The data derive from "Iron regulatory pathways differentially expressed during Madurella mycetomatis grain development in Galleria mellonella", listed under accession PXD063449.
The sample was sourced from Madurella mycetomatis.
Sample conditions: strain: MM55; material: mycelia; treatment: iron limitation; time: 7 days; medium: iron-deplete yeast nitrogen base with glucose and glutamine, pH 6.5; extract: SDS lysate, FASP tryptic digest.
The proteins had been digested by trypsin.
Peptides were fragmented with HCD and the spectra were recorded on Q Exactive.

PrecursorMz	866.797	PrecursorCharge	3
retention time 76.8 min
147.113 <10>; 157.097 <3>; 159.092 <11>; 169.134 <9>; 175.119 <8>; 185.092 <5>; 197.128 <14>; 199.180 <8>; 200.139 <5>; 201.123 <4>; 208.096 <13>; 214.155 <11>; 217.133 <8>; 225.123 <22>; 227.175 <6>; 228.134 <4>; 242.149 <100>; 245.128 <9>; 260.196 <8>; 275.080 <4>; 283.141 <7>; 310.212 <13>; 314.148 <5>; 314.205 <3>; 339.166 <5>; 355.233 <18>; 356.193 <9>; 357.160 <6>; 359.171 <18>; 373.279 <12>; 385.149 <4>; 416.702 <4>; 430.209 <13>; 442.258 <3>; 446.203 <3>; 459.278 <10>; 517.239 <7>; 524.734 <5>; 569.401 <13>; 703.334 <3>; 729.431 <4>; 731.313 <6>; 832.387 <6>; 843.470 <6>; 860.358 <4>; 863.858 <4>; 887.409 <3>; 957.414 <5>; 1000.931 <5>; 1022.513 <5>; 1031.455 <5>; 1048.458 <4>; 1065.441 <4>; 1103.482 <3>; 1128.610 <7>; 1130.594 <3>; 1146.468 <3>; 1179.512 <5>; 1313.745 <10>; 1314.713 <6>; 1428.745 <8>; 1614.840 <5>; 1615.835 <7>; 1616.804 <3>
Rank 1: LQILSPFNAWDGKDAVNC[Carbamidomethyl]PVLIK, 99%
PTMs: carbamidomethylation on C18 | Formula: C119H188N30O33S | Calculated mass: 2597.3676 Da | Explained intensity: 69% | Backbone bonds with an ion: 12 of 22
Ion assignments:
  147.113 y1
  157.097 internal-SP-CO
  159.092 imm W
  169.134 internal-PV-CO
  185.092 internal-SP
  197.128 internal-PV
  199.180 internal-IL-CO
  201.123 internal-LS
  214.155 a2
  217.133 internal-PF-CO
  225.123 b2-NH3
  227.175 internal-IL
  242.149 b2
  245.128 internal-PF
  260.196 y2
  275.080 internal-NC[Carbamidomethyl]
  310.212 internal-PVL
  314.205 internal-ILS
  355.233 b3
  357.160 internal-C[Carbamidomethyl]PV
  359.171 internal-PFN
  373.279 y3
  430.209 internal-PFNA
  446.203 internal-SPFN
  569.401 y5
  729.431 y6
  731.313 internal-PFNAWD
  843.470 y7
  1022.513 y18++
  1128.610 y10
  1428.745 y13
  1614.840 y14
  1615.835 y14 isotope